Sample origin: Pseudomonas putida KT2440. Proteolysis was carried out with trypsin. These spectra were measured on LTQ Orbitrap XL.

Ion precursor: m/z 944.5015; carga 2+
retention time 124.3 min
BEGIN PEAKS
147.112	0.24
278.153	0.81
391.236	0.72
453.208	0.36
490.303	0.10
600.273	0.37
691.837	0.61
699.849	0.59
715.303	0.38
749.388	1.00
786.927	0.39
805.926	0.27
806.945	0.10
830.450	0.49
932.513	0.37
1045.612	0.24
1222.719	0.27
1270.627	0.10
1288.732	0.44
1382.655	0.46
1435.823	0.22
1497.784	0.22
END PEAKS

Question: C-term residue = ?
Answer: Lysine [K].

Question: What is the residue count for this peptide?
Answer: Number of residues: 16.

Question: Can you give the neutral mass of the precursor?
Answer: (m/z − 1.00728) × 2 = 1886.988 Da.

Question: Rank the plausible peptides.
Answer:
1. VESHFDKITNVQVIMK (prob. 0.99)

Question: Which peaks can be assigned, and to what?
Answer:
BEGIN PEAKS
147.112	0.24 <y1>
278.153	0.81 <y2>
391.236	0.72 <y3>
453.208	0.36 <b4>
490.303	0.10 <y4>
600.273	0.37 <b5>
691.837	0.61 <unassigned>
699.849	0.59 <b12++>
715.303	0.38 <b6>
749.388	1.00 <b13++>
786.927	0.39 <y13++>
805.926	0.27 <b14++>
806.945	0.10 <unassigned>
830.450	0.49 <y14++>
932.513	0.37 <y8>
1045.612	0.24 <y9>
1222.719	0.27 <unassigned>
1270.627	0.10 <b11>
1288.732	0.44 <y11>
1382.655	0.46 <unassigned>
1435.823	0.22 <y12>
1497.784	0.22 <b13>
END PEAKS

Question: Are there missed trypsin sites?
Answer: n = 1; after K7.

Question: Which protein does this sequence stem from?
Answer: Ribosome hibernation promoting factor (hpf, P0A147), residues 27 to 42.

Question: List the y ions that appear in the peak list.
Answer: y1, y2, y3, y4, y8, y9, y11, y12, y13 and y14.